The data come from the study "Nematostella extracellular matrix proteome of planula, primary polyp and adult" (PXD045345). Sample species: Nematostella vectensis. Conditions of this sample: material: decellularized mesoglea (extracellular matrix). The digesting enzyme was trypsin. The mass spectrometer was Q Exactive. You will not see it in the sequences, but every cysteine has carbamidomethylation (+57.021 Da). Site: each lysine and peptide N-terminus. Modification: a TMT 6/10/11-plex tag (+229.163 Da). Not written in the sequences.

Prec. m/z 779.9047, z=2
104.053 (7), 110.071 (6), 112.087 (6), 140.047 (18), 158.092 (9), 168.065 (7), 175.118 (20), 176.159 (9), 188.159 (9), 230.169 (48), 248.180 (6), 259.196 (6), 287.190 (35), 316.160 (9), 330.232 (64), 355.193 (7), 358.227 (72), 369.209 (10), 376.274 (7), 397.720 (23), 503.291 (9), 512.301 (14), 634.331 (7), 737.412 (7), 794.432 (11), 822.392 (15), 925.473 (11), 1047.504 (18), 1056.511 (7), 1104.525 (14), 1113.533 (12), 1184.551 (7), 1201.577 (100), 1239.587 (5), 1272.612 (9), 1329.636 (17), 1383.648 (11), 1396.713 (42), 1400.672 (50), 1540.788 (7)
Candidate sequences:
* GAPGPQGMMGLTGR 99%
Modified residues: only the fixed ones
Chemical formula: C62[13C]4H112N19[15N]O19S2
Theoretical neutral mass: 1557.7959 Da
Error: -0.6 ppm
Intensity explained: 69%
Bonds covered: 10 of 13
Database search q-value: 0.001
Protein match: Uncharacterized protein (NEMVEDRAFT_v1g205488, A7S1U6)
Position in protein: 91-104
Fragment ions: y1 at 175.12; y5 at 503.29; y6 at 634.33; y8 at 822.39; y10 at 1047.50; y11 at 1104.53; y12 at 1201.58; y13 at 1272.61; b1 at 287.19; b2 at 358.23; b4 at 512.30; b6 at 737.41; b7 at 794.43; b8 at 925.47; b9 at 1056.51; b10 at 1113.53; y1-NH3 at 158.09; y3-NH3 at 316.16; y12-NH3 at 1184.55; a1 at 259.20; a2 at 330.23; M immonium at 104.05; R-NH3 immonium at 112.09; whole tag at 230.17